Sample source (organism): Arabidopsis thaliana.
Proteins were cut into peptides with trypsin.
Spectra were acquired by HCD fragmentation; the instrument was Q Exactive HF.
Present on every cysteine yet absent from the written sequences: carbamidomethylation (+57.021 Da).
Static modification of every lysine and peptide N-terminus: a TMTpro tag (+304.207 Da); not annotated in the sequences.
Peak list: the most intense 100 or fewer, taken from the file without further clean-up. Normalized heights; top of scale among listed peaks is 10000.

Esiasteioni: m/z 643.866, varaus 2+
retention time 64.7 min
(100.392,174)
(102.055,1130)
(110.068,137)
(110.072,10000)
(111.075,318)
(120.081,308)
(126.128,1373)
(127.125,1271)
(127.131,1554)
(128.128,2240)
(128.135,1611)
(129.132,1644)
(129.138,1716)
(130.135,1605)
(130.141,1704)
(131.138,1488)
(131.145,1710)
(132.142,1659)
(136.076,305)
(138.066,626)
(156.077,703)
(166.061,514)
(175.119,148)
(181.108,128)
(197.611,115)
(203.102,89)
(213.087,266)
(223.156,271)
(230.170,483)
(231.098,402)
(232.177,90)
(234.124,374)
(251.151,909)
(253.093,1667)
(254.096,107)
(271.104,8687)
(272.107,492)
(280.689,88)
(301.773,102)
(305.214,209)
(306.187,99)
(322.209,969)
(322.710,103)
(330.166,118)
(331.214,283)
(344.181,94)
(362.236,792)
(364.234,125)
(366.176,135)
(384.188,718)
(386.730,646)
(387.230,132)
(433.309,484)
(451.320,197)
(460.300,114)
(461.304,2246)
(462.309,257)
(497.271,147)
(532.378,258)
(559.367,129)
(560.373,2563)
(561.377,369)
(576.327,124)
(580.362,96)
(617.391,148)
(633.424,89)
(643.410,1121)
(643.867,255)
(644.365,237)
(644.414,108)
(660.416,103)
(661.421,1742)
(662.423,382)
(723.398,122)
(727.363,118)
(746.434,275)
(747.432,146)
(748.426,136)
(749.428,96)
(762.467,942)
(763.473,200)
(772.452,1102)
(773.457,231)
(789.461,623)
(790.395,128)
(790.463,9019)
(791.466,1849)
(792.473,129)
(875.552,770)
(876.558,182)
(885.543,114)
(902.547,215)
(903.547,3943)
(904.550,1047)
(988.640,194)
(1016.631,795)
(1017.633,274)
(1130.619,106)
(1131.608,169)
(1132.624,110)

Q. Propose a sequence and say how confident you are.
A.
1) GVVTEIIHD (99%)

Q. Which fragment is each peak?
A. 102.055 [imm E]; 110.072 [imm H]; 111.075 [imm H M+1]; 126.128 [reporter ion]; 127.125 [reporter ion]; 127.131 [reporter ion]; 128.128 [reporter ion]; 128.135 [reporter ion]; 129.132 [reporter ion]; 129.138 [reporter ion]; 130.135 [reporter ion]; 130.141 [reporter ion]; 131.138 [reporter ion]; 131.145 [reporter ion]; 132.142 [reporter ion]; 203.102 [int TE-CO]; 213.087 [int TE-H2O]; 223.156 [int IH-CO]; 231.098 [int TE]; 251.151 [int IH]; 253.093 [y2-H2O]; 254.096 [y2-H2O M+1]; 271.104 [y2]; 272.107 [y2 M+1]; 305.214 [intact tag]; 330.166 [int VTE]; 344.181 [int TEI]; 362.236 [b1]; 364.234 [int IIH]; 366.176 [y3-H2O]; 384.188 [y3]; 433.309 [a2]; 461.304 [b2]; 462.309 [b2 M+1]; 497.271 [y4]; 532.378 [a3]; 560.373 [b3]; 561.377 [b3 M+1]; 633.424 [a4]; 643.867 [prec++]; 644.365 [prec++ M+1]; 661.421 [b4]; 662.423 [b4 M+1]; 727.363 [y6]; 762.467 [a5]; 763.473 [a5 M+1]; 772.452 [b5-H2O]; 773.457 [b5-H2O M+1]; 790.463 [b5]; 791.466 [b5 M+1]; 792.473 [b5 M+2]; 875.552 [a6]; 876.558 [a6 M+1]; 885.543 [b6-H2O]; 903.547 [b6]; 904.550 [b6 M+1]; 988.640 [a7]; 1016.631 [b7]; 1017.633 [b7 M+1]